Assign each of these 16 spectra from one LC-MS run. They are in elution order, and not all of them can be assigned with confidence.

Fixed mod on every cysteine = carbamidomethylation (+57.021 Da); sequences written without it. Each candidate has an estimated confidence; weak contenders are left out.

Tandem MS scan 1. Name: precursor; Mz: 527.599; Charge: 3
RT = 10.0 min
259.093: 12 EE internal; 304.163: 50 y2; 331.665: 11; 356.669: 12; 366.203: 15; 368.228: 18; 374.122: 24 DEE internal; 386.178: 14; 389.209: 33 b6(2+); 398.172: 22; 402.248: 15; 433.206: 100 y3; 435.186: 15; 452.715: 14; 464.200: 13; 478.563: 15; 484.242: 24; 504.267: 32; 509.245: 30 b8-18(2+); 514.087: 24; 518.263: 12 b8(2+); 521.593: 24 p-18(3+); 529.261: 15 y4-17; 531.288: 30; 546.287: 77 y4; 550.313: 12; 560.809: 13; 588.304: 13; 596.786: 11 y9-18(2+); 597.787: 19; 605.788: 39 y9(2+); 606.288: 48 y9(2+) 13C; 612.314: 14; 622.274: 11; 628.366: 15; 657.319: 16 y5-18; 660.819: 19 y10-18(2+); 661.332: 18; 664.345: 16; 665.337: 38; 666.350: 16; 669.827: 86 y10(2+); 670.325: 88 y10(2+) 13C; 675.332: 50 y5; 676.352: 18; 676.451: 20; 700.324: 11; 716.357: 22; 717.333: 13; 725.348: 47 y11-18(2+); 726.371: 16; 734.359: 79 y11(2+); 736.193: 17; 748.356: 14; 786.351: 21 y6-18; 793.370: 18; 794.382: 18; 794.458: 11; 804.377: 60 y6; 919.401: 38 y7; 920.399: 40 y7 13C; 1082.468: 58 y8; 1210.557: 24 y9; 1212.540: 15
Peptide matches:
- IEKKYDEELEER - 99%
Calculated monoisotopic mass: 1579.7730 Da

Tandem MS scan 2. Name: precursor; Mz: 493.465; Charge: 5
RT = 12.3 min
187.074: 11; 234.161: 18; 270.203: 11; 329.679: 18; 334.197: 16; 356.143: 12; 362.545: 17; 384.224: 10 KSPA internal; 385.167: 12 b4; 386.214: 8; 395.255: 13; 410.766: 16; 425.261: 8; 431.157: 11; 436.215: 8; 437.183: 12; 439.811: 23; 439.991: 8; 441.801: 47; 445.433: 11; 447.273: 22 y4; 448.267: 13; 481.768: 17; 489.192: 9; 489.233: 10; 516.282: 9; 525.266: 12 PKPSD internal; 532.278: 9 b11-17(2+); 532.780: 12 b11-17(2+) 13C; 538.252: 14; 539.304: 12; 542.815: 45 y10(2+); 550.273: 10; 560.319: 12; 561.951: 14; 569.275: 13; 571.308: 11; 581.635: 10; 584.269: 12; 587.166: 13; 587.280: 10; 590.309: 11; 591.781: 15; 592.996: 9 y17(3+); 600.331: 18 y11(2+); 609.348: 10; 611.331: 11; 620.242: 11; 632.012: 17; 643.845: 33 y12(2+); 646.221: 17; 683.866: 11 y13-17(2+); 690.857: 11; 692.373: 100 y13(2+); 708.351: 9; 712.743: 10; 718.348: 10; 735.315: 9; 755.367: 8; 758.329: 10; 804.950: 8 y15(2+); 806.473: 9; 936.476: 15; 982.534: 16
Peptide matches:
- TPEGSKSPAPKPSDLRPGDVSGKR - 90%
Calculated monoisotopic mass: 2462.2877 Da

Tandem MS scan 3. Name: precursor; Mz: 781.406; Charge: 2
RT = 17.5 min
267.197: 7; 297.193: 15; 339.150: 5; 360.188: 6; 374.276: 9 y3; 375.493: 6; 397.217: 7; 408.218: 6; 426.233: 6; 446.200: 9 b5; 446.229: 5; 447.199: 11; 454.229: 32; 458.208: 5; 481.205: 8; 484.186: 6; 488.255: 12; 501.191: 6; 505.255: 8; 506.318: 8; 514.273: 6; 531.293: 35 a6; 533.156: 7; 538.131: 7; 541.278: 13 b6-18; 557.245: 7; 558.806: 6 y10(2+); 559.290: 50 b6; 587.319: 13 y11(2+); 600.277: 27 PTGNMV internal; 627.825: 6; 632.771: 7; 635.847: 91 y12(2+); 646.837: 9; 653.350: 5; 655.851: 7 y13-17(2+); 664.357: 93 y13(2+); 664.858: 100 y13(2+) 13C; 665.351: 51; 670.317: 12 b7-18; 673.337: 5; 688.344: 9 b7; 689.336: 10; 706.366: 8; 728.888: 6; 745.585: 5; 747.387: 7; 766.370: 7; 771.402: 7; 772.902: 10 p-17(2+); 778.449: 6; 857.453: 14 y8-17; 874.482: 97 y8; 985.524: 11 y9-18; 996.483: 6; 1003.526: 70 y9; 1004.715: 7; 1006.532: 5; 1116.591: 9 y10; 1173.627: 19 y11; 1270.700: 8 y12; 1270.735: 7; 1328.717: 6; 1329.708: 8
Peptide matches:
- AYGPGIEPTGNMVKK - 99%
Calculated monoisotopic mass: 1560.7970 Da

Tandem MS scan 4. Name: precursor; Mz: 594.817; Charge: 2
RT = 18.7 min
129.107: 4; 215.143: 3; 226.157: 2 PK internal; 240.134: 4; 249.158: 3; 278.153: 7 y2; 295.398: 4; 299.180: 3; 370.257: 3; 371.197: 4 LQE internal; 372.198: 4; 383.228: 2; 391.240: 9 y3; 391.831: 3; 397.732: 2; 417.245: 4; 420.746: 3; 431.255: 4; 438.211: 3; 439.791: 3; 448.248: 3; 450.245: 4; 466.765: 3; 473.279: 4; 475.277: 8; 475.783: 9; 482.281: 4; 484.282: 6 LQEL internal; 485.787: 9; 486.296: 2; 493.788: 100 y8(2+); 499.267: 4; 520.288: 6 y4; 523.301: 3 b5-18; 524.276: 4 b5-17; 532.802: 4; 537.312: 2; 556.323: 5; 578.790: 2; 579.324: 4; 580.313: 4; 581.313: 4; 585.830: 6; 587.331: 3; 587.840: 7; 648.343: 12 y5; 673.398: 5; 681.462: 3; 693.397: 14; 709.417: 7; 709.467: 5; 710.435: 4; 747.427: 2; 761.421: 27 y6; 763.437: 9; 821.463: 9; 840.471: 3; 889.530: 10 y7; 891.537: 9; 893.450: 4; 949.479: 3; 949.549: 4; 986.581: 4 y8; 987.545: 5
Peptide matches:
- SDPKLQELMK - 99%
Calculated monoisotopic mass: 1187.6220 Da

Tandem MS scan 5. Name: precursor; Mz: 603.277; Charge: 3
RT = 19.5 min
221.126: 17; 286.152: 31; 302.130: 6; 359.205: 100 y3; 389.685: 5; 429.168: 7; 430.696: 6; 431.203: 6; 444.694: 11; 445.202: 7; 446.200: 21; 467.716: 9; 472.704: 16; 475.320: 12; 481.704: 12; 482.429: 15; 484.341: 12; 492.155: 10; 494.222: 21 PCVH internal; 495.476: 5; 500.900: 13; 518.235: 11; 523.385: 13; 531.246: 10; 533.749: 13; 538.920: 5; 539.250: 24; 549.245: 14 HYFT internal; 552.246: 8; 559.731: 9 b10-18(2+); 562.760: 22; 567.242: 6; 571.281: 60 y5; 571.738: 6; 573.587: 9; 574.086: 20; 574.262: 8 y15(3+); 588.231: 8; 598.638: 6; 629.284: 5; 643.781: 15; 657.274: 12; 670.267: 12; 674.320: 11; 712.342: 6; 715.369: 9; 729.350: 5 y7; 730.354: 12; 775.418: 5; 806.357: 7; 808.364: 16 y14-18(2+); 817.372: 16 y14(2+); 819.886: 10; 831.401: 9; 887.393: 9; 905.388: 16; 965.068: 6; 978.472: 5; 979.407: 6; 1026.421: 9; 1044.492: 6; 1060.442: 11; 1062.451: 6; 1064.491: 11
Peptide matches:
- SSPCVHYFTGTPDPSR - 90%
Calculated monoisotopic mass: 1806.7995 Da

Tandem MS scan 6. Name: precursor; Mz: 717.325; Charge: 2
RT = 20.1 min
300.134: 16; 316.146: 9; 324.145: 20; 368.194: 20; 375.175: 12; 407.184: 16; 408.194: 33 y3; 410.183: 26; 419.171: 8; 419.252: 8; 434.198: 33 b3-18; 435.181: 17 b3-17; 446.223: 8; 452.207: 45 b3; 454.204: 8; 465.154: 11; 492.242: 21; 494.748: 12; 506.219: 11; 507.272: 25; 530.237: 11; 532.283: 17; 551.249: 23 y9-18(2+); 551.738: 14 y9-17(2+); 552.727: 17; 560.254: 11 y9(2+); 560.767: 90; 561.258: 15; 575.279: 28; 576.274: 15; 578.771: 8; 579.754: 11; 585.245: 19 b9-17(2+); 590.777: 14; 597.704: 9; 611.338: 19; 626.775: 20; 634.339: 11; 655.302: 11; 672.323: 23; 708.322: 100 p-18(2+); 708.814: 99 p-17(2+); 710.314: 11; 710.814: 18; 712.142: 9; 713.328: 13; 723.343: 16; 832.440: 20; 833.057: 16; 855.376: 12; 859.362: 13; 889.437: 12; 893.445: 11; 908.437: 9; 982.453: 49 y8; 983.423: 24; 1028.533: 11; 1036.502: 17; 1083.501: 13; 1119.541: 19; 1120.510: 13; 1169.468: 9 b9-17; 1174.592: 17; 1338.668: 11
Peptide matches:
- QWHPACFVCTK - 90%
Calculated monoisotopic mass: 1432.6380 Da; From protein: LIM and cysteine rich domains 1 (LMCD1, A0AC11BH87)

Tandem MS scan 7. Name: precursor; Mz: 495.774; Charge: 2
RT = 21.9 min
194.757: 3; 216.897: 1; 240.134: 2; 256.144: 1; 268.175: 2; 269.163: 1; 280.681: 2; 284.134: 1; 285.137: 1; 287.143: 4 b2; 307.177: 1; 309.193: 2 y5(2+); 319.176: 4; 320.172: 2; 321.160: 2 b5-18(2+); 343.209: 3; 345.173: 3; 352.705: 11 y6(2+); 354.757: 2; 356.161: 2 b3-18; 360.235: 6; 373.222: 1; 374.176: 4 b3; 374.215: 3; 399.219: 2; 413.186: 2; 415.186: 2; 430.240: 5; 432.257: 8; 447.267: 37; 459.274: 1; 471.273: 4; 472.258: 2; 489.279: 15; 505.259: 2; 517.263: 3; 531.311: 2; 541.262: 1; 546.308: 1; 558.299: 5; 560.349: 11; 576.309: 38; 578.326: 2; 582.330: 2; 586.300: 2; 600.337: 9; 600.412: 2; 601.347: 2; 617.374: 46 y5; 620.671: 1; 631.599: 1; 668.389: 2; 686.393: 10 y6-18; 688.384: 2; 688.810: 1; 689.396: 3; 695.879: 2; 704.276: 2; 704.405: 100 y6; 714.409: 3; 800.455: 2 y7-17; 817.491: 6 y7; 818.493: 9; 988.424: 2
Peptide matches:
- [+42.0106]-MLSERKGK - 70%
- [+42.0106]-MLSEKRGK - 5%

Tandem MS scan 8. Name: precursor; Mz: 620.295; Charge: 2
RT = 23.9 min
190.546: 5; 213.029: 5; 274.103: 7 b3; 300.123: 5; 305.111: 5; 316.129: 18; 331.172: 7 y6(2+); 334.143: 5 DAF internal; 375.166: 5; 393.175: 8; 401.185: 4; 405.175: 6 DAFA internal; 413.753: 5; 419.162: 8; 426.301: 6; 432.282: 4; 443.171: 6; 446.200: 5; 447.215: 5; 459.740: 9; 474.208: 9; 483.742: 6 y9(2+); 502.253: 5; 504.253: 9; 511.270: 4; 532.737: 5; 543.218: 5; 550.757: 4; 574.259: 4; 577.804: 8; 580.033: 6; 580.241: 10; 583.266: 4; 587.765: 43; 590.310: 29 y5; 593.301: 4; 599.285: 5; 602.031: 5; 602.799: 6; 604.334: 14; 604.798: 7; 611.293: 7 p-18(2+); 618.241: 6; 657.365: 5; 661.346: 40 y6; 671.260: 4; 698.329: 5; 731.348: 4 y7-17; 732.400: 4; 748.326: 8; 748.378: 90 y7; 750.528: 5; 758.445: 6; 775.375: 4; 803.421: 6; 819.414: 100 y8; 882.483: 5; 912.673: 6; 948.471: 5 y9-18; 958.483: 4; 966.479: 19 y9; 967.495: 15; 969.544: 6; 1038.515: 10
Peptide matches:
- SDAFASACALAR - 90%
Calculated monoisotopic mass: 1238.5714 Da; From protein: Aminopeptidase like 1 (NPEPL1, A0AC11BK26)

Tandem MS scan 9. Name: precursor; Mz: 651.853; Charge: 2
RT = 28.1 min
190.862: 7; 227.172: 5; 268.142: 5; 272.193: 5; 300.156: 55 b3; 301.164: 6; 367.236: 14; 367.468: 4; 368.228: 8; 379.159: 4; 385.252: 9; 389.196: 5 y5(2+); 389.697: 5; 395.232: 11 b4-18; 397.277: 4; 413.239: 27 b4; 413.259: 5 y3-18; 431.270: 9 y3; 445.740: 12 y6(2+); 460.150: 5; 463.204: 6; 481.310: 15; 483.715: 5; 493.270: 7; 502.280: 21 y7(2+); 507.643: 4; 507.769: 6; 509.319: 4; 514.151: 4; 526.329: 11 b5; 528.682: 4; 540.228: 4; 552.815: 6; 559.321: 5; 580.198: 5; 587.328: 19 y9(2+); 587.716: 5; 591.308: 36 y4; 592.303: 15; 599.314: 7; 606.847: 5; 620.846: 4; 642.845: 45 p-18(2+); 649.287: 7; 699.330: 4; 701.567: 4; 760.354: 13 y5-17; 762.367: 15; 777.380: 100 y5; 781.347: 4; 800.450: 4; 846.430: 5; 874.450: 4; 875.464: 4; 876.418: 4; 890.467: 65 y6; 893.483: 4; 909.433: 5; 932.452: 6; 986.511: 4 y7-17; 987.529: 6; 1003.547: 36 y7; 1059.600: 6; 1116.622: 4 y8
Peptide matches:
- EGLLLWCQRK - 99%
Calculated monoisotopic mass: 1301.6914 Da

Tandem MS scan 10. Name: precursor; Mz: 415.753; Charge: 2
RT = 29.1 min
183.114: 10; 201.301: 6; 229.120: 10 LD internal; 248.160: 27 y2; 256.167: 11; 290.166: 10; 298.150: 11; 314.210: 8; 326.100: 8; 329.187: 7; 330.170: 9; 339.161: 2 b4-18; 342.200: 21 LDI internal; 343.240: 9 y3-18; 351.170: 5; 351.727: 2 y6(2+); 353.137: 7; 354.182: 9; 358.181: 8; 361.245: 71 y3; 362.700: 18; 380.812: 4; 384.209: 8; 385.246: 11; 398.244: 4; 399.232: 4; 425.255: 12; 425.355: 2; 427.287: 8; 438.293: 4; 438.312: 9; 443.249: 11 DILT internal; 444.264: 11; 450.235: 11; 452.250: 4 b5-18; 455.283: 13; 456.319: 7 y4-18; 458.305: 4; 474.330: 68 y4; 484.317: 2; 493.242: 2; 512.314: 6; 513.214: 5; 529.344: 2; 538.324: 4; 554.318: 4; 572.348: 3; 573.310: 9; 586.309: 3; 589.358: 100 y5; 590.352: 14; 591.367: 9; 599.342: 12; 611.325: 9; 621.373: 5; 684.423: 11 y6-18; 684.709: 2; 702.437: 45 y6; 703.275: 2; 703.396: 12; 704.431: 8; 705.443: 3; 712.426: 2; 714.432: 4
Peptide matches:
- GALDILTK - 99%
Calculated monoisotopic mass: 829.4909 Da

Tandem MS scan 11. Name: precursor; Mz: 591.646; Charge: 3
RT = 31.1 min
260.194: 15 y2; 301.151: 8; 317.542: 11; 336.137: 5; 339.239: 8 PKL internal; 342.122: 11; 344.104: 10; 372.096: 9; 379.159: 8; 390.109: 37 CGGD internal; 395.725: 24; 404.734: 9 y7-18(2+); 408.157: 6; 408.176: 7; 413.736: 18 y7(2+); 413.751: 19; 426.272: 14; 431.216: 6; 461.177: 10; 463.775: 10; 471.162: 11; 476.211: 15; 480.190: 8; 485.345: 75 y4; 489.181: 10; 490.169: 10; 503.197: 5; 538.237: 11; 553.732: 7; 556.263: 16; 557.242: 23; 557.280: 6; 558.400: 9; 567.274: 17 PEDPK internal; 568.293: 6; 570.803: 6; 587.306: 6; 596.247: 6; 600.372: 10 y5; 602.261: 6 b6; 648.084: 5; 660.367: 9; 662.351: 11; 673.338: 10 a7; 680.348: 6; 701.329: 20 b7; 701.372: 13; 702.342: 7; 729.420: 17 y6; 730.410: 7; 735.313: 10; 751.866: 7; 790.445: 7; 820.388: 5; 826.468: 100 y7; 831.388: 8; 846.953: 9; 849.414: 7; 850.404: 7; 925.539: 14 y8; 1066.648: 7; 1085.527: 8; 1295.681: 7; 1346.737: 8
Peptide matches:
- VLCGGDVFVPEDPKLK - 99%
Calculated monoisotopic mass: 1771.9179 Da

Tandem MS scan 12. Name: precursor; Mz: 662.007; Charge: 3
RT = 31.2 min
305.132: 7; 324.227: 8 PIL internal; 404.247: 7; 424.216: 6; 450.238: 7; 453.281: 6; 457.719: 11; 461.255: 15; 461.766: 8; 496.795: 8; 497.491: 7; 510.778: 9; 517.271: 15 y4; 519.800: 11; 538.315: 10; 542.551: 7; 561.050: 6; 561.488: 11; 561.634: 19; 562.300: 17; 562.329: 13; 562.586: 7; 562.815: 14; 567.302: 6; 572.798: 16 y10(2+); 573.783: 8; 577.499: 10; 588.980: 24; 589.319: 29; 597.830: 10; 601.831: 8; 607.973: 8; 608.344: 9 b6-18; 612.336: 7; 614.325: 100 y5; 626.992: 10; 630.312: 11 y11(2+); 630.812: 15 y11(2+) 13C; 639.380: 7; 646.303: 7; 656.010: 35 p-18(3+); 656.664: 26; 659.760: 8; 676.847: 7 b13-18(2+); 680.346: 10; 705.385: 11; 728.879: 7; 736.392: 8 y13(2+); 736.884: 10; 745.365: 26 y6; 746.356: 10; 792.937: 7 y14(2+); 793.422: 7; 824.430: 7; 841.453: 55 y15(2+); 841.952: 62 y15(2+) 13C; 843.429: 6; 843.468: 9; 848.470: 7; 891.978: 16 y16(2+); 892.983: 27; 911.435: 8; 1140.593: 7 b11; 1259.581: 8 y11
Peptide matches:
- SNTPILVDGKDVMPEVNR - 99%
Calculated monoisotopic mass: 1983.0095 Da

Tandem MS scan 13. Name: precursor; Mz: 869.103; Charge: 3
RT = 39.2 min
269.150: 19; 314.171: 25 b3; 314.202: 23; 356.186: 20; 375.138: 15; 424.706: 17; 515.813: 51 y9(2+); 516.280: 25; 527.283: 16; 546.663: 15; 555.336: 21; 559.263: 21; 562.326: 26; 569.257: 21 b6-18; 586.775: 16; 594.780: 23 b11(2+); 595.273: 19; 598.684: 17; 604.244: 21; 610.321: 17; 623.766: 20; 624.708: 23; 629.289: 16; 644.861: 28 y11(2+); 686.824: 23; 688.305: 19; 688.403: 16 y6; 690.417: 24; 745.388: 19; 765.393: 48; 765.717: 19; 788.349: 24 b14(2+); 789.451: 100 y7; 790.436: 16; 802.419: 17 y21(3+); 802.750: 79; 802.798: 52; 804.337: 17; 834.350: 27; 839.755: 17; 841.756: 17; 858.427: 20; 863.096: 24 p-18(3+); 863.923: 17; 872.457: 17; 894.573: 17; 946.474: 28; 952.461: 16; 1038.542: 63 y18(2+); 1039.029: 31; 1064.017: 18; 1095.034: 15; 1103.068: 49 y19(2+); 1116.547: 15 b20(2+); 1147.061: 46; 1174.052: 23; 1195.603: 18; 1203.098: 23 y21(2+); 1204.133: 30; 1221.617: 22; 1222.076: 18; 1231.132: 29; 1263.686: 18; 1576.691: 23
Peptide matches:
- AELSEGKCAELEEELKTVTNNLK - 90%
Calculated monoisotopic mass: 2604.2953 Da

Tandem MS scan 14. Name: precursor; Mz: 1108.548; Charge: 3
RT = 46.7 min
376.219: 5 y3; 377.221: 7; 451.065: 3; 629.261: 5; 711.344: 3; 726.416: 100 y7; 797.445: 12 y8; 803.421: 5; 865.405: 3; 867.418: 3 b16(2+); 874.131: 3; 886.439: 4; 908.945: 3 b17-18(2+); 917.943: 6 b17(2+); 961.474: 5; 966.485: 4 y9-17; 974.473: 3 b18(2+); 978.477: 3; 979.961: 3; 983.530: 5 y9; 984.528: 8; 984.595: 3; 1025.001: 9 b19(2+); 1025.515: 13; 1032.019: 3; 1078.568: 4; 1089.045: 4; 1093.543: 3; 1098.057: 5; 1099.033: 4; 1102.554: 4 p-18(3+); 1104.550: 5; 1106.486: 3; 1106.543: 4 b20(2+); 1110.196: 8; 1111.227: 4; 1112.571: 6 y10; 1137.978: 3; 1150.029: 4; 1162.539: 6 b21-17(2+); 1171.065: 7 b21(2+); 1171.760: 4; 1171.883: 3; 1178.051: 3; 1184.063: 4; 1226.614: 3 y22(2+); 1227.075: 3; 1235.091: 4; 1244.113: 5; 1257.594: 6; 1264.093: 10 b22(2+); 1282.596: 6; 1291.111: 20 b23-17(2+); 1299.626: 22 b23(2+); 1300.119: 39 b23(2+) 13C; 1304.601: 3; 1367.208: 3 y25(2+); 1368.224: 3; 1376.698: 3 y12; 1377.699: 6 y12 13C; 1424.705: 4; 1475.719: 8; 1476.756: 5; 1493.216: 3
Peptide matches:
- MIMTNPIATGKDPTFDTITYEWAPPGVTQK - 90%
Calculated monoisotopic mass: 3322.6254 Da

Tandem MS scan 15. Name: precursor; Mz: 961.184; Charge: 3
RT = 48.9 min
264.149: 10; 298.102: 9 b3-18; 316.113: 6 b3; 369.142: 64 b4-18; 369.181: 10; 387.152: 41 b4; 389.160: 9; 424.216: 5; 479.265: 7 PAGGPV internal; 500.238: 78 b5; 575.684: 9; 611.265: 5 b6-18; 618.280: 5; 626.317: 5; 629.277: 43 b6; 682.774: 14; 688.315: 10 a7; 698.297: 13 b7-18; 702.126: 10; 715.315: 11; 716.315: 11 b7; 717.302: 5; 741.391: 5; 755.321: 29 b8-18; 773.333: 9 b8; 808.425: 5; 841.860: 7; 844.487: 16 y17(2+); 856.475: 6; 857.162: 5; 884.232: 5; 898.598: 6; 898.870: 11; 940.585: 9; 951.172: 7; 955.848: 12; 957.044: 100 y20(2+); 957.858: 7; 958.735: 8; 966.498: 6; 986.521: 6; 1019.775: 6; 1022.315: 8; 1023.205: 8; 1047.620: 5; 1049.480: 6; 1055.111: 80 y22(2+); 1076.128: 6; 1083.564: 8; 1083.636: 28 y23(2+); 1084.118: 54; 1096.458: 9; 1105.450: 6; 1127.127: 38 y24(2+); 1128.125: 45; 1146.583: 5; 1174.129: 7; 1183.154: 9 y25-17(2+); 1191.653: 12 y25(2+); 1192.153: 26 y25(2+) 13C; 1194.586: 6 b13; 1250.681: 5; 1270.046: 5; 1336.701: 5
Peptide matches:
- [+42.0106]-GESALESGPVPGAPAGGPVHAVTVVTLLEK - 90%
Calculated monoisotopic mass: 2880.5233 Da

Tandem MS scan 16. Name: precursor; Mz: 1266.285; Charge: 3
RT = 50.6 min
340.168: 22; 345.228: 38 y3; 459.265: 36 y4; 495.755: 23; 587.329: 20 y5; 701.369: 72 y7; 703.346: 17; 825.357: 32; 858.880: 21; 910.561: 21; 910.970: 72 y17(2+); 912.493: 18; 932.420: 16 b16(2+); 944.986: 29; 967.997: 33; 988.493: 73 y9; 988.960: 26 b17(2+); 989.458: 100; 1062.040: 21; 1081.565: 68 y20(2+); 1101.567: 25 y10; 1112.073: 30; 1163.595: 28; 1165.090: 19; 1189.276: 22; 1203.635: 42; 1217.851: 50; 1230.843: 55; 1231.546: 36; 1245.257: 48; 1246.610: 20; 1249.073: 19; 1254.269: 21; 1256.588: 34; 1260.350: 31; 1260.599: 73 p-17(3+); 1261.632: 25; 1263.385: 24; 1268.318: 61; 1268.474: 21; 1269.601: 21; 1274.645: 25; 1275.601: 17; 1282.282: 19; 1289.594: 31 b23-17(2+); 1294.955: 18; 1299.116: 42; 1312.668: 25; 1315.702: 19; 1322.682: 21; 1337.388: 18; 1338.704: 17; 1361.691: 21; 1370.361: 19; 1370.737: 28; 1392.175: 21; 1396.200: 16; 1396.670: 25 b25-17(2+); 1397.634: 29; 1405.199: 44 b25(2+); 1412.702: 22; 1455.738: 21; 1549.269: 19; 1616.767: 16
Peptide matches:
- QKDLGDGVYGFEYYPMIPGTYTVTITWGGQNIGR - 90%
Calculated monoisotopic mass: 3795.8243 Da

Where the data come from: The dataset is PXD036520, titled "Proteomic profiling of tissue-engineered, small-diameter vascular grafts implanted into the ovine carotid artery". The sample material stems from Ovis aries. Protease for the digest: trypsin. Analysis was carried out on timsTOF Pro.